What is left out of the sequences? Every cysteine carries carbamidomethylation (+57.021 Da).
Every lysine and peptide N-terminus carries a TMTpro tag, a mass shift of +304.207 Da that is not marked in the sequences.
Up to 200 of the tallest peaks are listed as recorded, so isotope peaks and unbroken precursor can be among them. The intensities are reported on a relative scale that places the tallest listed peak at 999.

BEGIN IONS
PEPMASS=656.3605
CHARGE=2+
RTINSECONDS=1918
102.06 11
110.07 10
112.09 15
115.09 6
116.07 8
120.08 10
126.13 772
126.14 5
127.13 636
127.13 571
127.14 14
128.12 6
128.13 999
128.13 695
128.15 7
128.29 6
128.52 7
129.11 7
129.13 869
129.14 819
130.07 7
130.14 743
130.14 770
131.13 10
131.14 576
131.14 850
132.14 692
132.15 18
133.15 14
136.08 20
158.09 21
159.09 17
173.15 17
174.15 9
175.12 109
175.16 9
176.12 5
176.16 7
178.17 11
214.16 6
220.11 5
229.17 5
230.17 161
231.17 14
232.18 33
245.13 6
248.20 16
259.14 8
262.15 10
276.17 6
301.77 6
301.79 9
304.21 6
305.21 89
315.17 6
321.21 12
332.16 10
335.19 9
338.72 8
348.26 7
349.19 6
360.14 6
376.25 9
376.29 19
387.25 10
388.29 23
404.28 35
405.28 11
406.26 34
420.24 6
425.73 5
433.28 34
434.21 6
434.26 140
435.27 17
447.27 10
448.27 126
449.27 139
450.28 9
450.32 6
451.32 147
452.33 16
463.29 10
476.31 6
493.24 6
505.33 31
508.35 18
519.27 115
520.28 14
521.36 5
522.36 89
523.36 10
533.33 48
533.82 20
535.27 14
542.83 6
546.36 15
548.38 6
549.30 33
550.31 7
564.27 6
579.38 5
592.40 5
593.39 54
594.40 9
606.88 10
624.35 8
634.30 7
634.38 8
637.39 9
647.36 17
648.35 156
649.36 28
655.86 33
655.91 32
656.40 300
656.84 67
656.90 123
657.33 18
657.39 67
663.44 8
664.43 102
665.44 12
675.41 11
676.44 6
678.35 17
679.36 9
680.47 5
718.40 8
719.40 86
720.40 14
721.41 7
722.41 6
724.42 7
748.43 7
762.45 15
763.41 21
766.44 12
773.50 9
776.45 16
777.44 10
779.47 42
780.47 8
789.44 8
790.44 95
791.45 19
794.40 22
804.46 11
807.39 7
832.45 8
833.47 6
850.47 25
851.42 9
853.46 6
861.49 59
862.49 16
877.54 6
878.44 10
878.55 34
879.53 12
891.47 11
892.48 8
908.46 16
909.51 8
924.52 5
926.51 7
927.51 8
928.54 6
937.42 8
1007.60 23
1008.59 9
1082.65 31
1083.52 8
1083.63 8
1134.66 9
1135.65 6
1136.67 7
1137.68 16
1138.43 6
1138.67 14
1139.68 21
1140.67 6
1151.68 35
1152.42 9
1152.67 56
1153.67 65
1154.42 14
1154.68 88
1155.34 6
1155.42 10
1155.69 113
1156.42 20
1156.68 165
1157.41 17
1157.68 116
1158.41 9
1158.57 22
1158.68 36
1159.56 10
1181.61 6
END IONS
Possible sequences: {"VTEESISSR": 0.90}
Formula: C48[13C]7H95N13[15N]2O21
Calculated mass: 1310.7002 Da
Precursor mass error: +4.7 ppm
Explained intensity: 69%
Bond coverage: 8 of 8
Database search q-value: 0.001
Measured neutral mass: 1310.706 Da
Residues whose order the peaks leave open: none
Identified fragments: 102.06 is imm(E); 112.09 is imm(R-NH3); 126.13 is reporter; 127.13 is reporter; 127.13 is reporter; 127.14 is reporter; 128.13 is reporter; 128.13 is reporter; 129.11 is imm(R); 129.13 is reporter; 129.14 is reporter; 130.14 is reporter; 130.14 is reporter; 131.13 is reporter; 131.14 is reporter; 131.14 is reporter; 132.14 is reporter; 132.15 is reporter; 133.15 is reporter; 158.09 is y(1)-NH3; 175.12 is y(1); 176.12 is y(1) M+1; 245.13 is y(2)-NH3; 262.15 is y(2); 305.21 is tag ion; 332.16 is y(3)-NH3; 349.19 is y(3); 376.29 is a(1); 404.28 is b(1); 405.28 is b(1) M+1; 505.33 is b(2); 549.30 is y(5); 550.31 is y(5) M+1; 634.38 is b(3); 647.36 is prec-H2O++; 678.35 is y(6); 679.36 is y(6) M+1; 763.41 is b(4); 807.39 is y(7); 832.45 is b(5)-H2O; 850.47 is b(5)

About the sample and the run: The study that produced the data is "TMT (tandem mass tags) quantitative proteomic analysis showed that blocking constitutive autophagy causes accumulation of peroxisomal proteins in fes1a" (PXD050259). Derived from Arabidopsis thaliana. Experimental condition: material: seedlings; medium: MS solid medium. Cleavage enzyme: trypsin. The fragmentation method was HCD, and the measurements were made on Q Exactive HF.